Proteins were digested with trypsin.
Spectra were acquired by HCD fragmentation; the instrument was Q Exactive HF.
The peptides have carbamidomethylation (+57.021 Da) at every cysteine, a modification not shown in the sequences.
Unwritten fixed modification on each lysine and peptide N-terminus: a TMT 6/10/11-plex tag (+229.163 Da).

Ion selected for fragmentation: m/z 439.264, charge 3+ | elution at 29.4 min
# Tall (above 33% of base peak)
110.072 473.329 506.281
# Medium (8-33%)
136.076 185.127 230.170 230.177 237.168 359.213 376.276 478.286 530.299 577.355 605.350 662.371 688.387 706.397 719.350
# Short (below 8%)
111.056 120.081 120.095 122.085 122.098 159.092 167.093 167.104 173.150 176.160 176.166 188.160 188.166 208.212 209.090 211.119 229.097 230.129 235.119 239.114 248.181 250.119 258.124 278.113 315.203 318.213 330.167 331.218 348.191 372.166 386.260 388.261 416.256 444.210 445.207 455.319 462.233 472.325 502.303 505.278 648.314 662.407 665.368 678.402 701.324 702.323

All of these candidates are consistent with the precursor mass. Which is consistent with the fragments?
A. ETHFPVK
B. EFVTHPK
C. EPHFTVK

EFVTHPK, labeled B.

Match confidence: 99%
Assigned peaks: 110.072 = immonium H, 120.081 = immonium F, 211.119 = internal TH-CO, 230.170 = intact tag, 235.119 = internal HP, 237.168 = y2++, 239.114 = internal TH, 331.218 = a1, 348.191 = internal FVT, 359.213 = b1, 376.276 = y1, 455.319 = y2-H2O, 473.329 = y2, 478.286 = a2, 506.281 = b2, 577.355 = a3, 605.350 = b3, 678.402 = a4, 688.387 = b4-H2O, 706.397 = b4